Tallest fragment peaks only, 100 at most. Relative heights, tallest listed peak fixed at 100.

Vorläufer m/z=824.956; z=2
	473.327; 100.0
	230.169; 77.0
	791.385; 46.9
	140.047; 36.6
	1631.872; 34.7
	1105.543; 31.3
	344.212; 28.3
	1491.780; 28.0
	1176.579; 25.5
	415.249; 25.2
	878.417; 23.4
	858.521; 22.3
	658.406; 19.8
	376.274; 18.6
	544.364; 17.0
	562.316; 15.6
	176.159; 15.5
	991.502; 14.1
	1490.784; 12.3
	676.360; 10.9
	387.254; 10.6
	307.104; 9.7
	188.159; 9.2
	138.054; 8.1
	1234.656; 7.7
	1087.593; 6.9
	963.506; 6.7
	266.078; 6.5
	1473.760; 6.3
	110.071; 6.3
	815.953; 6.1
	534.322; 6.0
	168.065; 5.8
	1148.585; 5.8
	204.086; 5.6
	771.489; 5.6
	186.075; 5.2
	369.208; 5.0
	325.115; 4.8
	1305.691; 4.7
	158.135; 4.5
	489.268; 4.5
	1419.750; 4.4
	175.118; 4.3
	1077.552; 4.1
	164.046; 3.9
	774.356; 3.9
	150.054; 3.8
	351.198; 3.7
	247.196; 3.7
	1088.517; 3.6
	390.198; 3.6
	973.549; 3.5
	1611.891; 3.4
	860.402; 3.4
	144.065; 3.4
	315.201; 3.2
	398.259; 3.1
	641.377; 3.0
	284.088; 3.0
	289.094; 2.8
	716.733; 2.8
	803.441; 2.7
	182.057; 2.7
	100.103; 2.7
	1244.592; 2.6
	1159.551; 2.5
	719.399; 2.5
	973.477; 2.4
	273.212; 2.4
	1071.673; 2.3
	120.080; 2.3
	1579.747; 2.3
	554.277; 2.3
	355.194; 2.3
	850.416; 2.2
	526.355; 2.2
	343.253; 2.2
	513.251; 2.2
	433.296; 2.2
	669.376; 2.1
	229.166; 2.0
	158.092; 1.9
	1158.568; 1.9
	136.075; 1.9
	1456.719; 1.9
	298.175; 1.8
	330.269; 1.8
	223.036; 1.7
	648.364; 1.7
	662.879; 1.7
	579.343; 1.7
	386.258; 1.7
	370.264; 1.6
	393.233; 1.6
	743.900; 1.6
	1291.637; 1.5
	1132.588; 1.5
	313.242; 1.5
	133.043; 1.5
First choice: [+229.1629]-NAFNDSINAPK[+229.1629] [0.99]
Mods: a TMT 6/10/11-plex tag on the N-terminus and a TMT 6/10/11-plex tag on K11
Cleavages seen: 10 of 10
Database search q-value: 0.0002
Protein: VWFA domain-containing protein (NEMVEDRAFT_v1g207953, A7S7E3)
Organism: Nematostella vectensis
Neutral mass: 1647.897 Da
Stretches of unproven order: none
Identified fragments: [(473.327, "y2"), (230.169, "tag ion"), (791.385, "b5"), (1105.543, "b8"), (344.212, "b1"), (1176.579, "b9"), (415.249, "b2"), (878.417, "b6"), (858.521, "y6"), (658.406, "y4"), (376.274, "y1"), (544.364, "y3"), (562.316, "b3"), (991.502, "b7"), (676.360, "b4"), (387.254, "a2"), (1234.656, "y9"), (1087.593, "y8"), (963.506, "a7"), (815.953, "precursor-H2O^2"), (534.322, "a3"), (1148.585, "a9"), (771.489, "y5"), (1305.691, "y10"), (1077.552, "a8"), (774.356, "b5-NH3"), (1088.517, "b8-NH3"), (973.549, "y7"), (860.402, "b6-H2O"), (641.377, "y4-NH3"), (1159.551, "b9-NH3"), (120.080, "imm F"), (526.355, "y3-H2O"), (1158.568, "b9-H2O"), (648.364, "a4")]

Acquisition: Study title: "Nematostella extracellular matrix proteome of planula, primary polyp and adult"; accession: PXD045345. The sample under study is from Nematostella vectensis. Sample details: material: decellularized mesoglea (extracellular matrix). Proteins were proteolysed with trypsin. For these measurements the instrument was Q Exactive.